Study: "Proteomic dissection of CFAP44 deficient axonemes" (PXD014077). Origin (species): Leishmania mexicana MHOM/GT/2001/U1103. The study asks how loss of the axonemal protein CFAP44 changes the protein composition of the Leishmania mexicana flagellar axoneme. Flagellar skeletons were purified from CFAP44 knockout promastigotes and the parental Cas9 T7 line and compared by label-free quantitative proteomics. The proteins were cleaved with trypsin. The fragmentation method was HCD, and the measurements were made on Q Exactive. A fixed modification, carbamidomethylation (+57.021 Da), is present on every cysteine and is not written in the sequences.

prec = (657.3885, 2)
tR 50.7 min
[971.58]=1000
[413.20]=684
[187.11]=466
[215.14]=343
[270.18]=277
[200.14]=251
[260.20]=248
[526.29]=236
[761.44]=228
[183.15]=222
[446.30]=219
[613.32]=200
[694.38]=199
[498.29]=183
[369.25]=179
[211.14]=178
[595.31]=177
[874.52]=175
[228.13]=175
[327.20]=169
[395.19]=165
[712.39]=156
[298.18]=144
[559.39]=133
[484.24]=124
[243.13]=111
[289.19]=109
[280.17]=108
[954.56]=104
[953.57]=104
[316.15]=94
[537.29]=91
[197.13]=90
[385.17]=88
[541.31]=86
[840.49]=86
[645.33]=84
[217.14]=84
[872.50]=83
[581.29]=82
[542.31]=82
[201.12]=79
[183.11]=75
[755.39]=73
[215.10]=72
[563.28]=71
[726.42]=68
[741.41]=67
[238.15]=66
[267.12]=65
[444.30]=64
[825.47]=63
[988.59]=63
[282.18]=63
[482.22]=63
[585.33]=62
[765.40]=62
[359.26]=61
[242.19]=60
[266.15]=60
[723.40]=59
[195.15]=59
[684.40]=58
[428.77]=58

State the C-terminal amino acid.
Lysine [K].

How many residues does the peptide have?
Residues: 12.

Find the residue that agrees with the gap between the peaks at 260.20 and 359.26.
Delta = 99.06; match: valine (V) (residue mass 99.07).

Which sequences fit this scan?
DVKPLSDISVLK
Confidence in the match: high, 99%

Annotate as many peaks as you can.
187.11  a2
215.10  b2
242.19  y2-H2O
260.20  y2
280.17  int PLS-H2O
298.18  int PLS
316.15  int LSD
359.26  y3
413.20  int PLSD
446.30  y4
526.29  int PLSDI
613.32  int PLSDIS
755.39  b7
761.44  y7
874.52  y8
953.57  y9-H2O
954.56  y9-NH3
971.58  y9